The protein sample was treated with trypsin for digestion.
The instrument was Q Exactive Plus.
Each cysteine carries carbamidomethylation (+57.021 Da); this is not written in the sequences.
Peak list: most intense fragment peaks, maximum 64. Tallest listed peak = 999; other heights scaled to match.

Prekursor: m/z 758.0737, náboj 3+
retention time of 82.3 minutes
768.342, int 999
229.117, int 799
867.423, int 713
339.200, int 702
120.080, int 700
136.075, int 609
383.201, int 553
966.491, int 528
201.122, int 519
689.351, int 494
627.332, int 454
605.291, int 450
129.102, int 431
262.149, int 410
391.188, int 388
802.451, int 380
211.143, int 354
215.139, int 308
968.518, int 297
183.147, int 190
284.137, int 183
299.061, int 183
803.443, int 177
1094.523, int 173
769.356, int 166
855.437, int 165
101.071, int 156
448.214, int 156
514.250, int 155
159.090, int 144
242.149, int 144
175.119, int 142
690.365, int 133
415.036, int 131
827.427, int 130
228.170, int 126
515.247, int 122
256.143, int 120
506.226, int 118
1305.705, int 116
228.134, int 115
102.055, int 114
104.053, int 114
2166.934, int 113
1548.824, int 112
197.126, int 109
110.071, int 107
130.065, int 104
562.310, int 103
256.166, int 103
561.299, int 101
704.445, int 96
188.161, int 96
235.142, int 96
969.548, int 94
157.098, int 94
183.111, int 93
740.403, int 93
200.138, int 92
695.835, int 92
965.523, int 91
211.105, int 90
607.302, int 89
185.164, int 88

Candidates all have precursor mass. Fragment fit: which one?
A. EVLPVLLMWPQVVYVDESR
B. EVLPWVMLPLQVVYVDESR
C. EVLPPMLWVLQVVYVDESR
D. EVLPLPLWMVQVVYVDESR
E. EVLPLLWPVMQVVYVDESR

EVLPWVMLPLQVVYVDESR, labeled B.

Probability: 99%
Fragment annotation:
175.119 y1
262.149 y2
391.188 y3
506.226 y4
605.291 y5
768.342 y6
867.423 y7
966.491 y8
1548.824 y13
229.117 b2
855.437 b7
968.518 b8
211.105 b2-H2O
102.055 a1
201.122 a2
183.147 internal LP-CO
200.138 internal QV-CO
211.143 internal LP
228.134 internal QV
242.149 internal LQ
256.143 internal PW-CO
284.137 internal PW
339.200 internal PLQ
514.250 internal PWVM
627.332 internal PWVML
101.071 Q immonium
104.053 M immonium
136.075 Y immonium
159.090 W immonium